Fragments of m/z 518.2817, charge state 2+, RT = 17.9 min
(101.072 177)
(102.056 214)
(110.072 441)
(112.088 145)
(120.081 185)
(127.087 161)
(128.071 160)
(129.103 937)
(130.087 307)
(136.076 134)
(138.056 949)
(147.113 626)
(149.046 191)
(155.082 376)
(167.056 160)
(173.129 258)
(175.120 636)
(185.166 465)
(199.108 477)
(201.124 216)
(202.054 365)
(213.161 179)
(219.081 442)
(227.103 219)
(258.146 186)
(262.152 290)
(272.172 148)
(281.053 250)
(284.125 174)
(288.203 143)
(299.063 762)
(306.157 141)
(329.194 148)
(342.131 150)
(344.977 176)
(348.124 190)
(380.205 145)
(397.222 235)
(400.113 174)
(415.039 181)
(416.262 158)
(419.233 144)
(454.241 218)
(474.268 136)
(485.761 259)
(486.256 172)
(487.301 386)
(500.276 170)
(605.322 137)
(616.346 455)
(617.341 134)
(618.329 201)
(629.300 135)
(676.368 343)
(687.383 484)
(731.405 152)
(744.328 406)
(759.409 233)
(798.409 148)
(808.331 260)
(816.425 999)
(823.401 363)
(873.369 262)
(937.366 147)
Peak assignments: {"Imm-Q": 101.07, "y1-H2O": 129.10, "y1-NH3": 130.09, "y1": 147.11, "a2": 185.17, "b2": 213.16, "y6": 605.32, "b6": 617.34, "y7": 676.37, "y8": 823.40}
Suggested sequence: VLM(ox)ASVQGSK (prob. 90%)
Modified residues: oxidation on M3; Molecular formula: C43H78N12O15S; Theoretical neutral mass: 1034.5430 Da; Explained intensity: 20%; Cleavages seen: 5 of 9; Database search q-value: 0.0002; Source protein: Heparanase (HPSE, Q9Y251); Precursor neutral mass: 1034.549 Da; Stretches of unproven order: V1-L2, S5-V6, Q7-S9
Likely interfering peptide: AM(ox)EAEAAGLR, charge 2, m/z 517.75; its peaks: y1 175.12, b2 219.08, y2 288.20, b3 348.12, y4 416.26, y5 487.30, y6 616.35, y7 687.38, y8 816.43

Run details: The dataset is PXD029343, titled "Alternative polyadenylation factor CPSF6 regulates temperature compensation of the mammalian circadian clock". The sample comes from Homo sapiens. Sample conditions: strain: U-2 OS; material: cells. Enzyme used for proteolysis: trypsin. Which instrument and fragmentation? Q Exactive HF and HCD.